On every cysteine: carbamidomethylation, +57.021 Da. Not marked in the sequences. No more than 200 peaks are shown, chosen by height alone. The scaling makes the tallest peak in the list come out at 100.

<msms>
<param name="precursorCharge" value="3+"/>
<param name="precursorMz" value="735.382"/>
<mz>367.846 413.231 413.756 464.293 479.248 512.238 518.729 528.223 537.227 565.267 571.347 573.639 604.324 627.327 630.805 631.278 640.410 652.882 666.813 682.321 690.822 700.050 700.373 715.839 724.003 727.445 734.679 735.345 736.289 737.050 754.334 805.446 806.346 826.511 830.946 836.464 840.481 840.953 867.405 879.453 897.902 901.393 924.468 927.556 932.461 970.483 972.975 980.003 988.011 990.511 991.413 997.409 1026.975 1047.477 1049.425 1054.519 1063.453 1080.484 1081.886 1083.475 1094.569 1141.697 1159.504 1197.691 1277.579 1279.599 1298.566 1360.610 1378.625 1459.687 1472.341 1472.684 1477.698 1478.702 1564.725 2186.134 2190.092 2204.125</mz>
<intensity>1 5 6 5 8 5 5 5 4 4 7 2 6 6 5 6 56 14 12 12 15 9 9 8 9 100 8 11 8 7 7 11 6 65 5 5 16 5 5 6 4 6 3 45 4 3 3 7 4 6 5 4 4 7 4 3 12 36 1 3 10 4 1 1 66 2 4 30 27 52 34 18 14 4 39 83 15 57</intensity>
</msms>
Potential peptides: {"HEM[Oxidation]LPEFYK[hydroxyisobutyryl]TVSPALIAR": 0.40, "anything else": 0.60}
Neutral mass: 2203.124 Da
Fragment assignments:
m/z 413.756: y8++
m/z 479.248: internal-YK[hydroxyisobutyryl]T
m/z 571.347: y10++
m/z 640.410: y6
m/z 652.882: y11++
m/z 727.445: y7
m/z 826.511: y8
m/z 830.946: y14-NH3++
m/z 927.556: y9
m/z 980.003: b16++
m/z 1063.453: b8
m/z 1141.697: y10
m/z 1277.579: b9
m/z 1360.610: b10-H2O
m/z 1378.625: b10
m/z 1459.687: b11-H2O
m/z 1477.698: b11
m/z 1478.702: b11 isotope
m/z 1564.725: b12
m/z 2204.125: prec

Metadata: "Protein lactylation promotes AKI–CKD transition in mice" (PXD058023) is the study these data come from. Biological source: Mus musculus. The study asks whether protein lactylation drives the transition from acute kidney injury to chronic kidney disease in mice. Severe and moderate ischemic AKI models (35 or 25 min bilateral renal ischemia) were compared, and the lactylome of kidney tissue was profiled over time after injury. The sample: material: kidney. Cleavage enzyme: trypsin. Instrument: timsTOF Pro. Multiply charged fragments may be listed at their singly charged m/z, since the data were charge-deconvoluted.